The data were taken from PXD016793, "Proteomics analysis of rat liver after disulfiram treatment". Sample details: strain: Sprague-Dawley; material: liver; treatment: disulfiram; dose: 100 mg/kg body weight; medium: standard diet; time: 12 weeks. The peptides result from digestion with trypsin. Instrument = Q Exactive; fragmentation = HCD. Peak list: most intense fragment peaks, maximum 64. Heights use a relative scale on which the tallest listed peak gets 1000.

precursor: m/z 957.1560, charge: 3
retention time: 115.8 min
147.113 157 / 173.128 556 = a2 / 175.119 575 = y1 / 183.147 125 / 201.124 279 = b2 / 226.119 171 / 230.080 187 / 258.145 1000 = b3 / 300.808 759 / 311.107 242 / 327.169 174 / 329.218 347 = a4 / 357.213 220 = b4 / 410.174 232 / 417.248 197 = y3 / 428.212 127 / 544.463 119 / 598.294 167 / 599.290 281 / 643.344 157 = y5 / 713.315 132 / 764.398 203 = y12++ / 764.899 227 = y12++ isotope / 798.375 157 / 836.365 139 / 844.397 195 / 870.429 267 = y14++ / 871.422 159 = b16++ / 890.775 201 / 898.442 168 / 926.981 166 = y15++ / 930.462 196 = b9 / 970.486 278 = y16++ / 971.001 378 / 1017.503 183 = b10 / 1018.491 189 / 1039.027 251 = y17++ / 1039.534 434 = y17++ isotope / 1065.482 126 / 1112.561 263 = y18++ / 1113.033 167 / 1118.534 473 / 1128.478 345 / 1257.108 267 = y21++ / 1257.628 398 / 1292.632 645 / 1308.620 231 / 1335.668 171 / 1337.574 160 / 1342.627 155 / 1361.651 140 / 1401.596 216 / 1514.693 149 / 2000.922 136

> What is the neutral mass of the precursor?
Neutral mass: 2868.446 Da; formula: (m/z − 1.00728) × 3.

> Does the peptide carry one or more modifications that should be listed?
No, none.

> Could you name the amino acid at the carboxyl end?
Residue: arginine (R).

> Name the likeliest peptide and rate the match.
- SLGVSTTFHSLPDVYHELSRPELER	very strong

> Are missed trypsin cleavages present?
Count: 0.

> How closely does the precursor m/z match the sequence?
Against the calculated m/z of 957.1542, the error is +1.9 ppm.

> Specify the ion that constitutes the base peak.
The ion at m/z 258.145 is b3, corresponding to the first 3 residues (SLG), charge 1+.

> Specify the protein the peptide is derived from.
palmitoyl-protein hydrolase (Lyplal1, A0ABK0LED6), residues 218 to 242 (not unique: other genes encoding it, 1).